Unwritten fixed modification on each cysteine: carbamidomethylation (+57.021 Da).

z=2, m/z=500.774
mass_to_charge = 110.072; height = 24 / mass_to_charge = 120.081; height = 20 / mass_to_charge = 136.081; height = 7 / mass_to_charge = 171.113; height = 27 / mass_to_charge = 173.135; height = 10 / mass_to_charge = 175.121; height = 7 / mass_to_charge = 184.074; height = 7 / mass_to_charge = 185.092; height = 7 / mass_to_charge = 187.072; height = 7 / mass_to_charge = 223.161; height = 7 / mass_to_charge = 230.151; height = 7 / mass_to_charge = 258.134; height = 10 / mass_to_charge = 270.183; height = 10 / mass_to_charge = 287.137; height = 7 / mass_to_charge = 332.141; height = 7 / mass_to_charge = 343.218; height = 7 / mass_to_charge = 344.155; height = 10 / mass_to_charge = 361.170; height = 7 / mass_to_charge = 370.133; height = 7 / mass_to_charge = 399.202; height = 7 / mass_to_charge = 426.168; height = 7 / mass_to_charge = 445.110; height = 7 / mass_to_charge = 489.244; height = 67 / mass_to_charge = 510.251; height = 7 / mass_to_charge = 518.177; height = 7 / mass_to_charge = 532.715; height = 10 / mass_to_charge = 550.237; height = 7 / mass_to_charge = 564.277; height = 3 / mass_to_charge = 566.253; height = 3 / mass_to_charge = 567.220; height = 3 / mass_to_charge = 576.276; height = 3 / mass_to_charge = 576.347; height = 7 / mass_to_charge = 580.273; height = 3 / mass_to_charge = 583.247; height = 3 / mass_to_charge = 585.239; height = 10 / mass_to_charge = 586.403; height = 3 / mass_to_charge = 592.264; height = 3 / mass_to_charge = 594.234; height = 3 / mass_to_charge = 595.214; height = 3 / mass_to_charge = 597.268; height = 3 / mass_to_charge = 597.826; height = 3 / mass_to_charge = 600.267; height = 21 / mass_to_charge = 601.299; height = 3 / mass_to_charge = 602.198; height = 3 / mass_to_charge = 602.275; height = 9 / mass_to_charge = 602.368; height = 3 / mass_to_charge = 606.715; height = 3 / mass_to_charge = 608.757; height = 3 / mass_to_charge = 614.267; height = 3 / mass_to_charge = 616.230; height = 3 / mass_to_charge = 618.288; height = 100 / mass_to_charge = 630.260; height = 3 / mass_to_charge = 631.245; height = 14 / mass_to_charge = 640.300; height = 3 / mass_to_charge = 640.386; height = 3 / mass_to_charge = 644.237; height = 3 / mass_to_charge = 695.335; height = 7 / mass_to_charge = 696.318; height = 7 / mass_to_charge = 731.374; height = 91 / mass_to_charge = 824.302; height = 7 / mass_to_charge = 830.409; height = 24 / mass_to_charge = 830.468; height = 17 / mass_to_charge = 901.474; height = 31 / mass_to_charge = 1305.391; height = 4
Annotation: 171.113: b(2), 175.121: y(1), 187.072: internal-EG, 270.183: b(3), 287.137: y(2)-NH3, 344.155: y(3)-NH3, 489.244: y(5), 618.288: y(6), 731.374: y(7), 901.474: y(9)
Suggested sequence: VAVLEGAGER
Confidence: 0.99
Modifications: none
Molecular formula: C42H73N13O15
Calculated mass: 999.5349 Da
Bond coverage: 6 of 9
Source protein: NudC domain-containing protein 3 (G1U427)
Location: 80-89
Observed mass: 999.533 Da

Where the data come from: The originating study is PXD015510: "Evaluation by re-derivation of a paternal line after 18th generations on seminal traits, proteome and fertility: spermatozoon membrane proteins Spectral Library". Species: Oryctolagus cuniculus cuniculus. Proteins were digested with trypsin. The measurements were made on TripleTOF 5600.